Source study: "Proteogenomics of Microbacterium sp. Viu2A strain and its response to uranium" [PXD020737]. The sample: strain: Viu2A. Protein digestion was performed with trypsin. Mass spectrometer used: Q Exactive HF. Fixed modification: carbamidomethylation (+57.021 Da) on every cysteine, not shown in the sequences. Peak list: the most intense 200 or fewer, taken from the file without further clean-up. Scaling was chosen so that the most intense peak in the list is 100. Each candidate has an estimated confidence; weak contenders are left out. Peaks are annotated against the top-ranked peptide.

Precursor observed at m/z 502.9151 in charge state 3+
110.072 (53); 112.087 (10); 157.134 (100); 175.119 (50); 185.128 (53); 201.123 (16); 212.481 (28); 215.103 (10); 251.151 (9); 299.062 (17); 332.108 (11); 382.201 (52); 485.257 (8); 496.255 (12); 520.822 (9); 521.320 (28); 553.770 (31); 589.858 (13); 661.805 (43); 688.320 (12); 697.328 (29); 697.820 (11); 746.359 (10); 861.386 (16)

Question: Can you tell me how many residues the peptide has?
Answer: A total of 13 residues.

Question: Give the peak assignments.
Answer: 175.119 -> y1, 382.201 -> y6++, 496.255 -> y8++, 553.770 -> y9++, 661.805 -> y11++, 697.328 -> y12++, 185.128 -> b2, 485.257 -> y4-NH3, 746.359 -> y6-NH3, 861.386 -> y7-NH3, 688.320 -> y12-H2O++, 157.134 -> a2, 332.108 -> int. TDD, 112.087 -> imm(R-NH3)

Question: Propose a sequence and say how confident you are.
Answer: LATDDIDNFGNRR
Match probability: 99%